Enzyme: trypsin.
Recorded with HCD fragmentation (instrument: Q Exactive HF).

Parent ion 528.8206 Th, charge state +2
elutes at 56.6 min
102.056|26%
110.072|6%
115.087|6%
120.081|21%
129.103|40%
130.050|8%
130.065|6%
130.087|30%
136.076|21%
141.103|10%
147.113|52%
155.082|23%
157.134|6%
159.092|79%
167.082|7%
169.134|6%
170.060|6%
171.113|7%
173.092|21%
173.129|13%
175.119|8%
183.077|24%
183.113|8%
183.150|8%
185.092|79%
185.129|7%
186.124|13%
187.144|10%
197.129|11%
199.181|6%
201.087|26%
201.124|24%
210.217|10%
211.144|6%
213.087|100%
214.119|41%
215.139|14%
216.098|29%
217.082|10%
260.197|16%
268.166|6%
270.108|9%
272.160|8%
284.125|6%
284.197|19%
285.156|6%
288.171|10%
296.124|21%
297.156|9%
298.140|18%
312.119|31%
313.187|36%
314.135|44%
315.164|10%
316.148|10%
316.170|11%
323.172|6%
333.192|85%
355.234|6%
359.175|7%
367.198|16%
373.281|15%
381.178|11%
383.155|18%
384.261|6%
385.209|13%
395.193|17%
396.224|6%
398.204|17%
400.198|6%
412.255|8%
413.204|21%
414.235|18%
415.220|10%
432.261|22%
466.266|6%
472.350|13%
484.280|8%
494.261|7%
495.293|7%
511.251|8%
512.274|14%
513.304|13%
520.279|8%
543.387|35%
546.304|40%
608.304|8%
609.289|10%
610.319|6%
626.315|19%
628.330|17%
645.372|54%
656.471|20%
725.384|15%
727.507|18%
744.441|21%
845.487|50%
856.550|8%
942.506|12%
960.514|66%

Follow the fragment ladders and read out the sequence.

In neutral form, the 2+ precursor at m/z 528.8206 has a mass of 1055.627 Da.

y ions read from the C-terminal end; the starting point is water plus a proton (19.018):
y1 147.113: +128.095 = K
y2 260.197: +113.084 = L/I
y3 373.281: +113.084 = L/I
y4 472.350: +99.069 = V
y5 543.387: +71.037 = A
y6 656.471: +113.084 = L/I
y7 727.507: +71.036 = A
y8 856.550: +129.043 = E
The gap from the last y ion to the whole peptide (MH+) is 200.08, which corresponds to a gap (could be A + E, in either order)

Combined: {200.08}EALAVLLK. These steps give only the mass of each gap. Mass does not tell L from I, so L stands for either.

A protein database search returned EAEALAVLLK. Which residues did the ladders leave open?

The gap of 200.08 is EA, calculated 200.080.
Its calculated mass is 1055.623 Da, and the precursor gives 1055.627.

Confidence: 99%
Peak labels: 147.11 = y1+, 260.20 = y2+, 373.28 = y3+, 472.35 = y4+, 543.39 = y5+, 656.47 = y6+, 727.51 = y7+, 856.55 = y8+, 201.09 = b2+, 129.10 = y1-H2O+, 130.09 = y1-NH3+, 183.08 = b2-H2O+, 312.12 = b3-H2O+, 383.16 = b4-H2O+, 102.06 = a1+, 173.09 = a2+